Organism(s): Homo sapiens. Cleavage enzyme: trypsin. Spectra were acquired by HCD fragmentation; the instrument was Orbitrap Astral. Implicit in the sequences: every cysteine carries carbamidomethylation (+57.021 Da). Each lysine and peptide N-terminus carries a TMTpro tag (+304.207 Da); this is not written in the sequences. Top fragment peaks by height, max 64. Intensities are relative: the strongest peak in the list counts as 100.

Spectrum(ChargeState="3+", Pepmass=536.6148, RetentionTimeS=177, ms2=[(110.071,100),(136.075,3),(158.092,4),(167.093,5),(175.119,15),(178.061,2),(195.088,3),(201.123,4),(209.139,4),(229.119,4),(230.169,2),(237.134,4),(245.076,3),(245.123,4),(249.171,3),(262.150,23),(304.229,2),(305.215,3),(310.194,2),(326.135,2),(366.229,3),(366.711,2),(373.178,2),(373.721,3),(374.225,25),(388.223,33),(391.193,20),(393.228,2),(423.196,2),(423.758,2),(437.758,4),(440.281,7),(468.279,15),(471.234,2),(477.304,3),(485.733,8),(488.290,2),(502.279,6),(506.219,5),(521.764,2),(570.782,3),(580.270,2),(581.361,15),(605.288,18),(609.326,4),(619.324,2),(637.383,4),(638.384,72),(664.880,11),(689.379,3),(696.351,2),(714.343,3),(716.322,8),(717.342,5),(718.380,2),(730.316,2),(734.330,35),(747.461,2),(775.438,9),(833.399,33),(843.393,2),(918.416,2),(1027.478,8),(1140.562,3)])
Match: YLGHVEVDESR
Reliability: confident
Modified residues: only the fixed ones; Molecular formula: C64[13C]7H111N17[15N]2O23; Monoisotopic mass: 1606.8276 Da; Matched intensity: 83%; Backbone bonds with an ion: 10 of 10; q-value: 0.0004; Protein match: Protein numb homolog (NUMB, P49757); Location: 43-53; Organism: Homo sapiens; Order taken from the database: none
Peak annotations: 175.12 [y1]; 262.15 [y2]; 391.19 [y3]; 506.22 [y4]; 605.29 [y5]; 734.33 [y6]; 833.40 [y7]; 485.73 [y8²⁺]; 1027.48 [y9]; 1140.56 [y10]; 570.78 [y10²⁺]; 468.28 [b1]; 581.36 [b2]; 638.38 [b3]; 775.44 [b4]; 388.22 [b4²⁺]; 437.76 [b5²⁺]; 502.28 [b6²⁺]; 609.33 [b8²⁺]; 158.09 [y1-NH3]; 245.12 [y2-NH3]; 716.32 [y6-H2O]; 440.28 [a1]; 167.09 [int(GH-CO)]; 195.09 [int(GH)]; 201.12 [int(VE-CO)]; 209.14 [int(HV-CO)]; 229.12 [int(VE)]; 237.13 [int(HV)]; 245.08 [int(DE)]; 423.20 [int(GHVE)]; 110.07 [imm H]; 136.08 [imm Y]; 305.22 [intact tag]